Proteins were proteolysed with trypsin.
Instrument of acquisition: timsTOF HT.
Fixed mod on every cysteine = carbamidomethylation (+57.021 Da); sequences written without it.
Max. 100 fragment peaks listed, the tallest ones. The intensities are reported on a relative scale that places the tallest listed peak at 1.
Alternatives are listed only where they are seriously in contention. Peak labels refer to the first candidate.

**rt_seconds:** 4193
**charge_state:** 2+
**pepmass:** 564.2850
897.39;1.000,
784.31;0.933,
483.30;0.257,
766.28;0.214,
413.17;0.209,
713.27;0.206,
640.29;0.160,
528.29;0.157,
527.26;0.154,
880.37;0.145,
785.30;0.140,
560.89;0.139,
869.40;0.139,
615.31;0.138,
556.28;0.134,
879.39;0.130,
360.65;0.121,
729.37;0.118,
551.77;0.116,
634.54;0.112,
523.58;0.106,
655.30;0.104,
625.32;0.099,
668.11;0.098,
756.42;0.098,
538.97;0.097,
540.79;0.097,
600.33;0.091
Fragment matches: 413.17 (int. PEDA) | 625.32 (int. PEDALV) | 713.27 (b_6+) | 756.42 (y_7+) | 784.31 (b_7+) | 869.40 (a_8+) | 879.39 (b_8-H2O+) | 880.37 (b_8-NH3+) | 897.39 (b_8+)
Match: NQEPEDALVL
Probability: 70%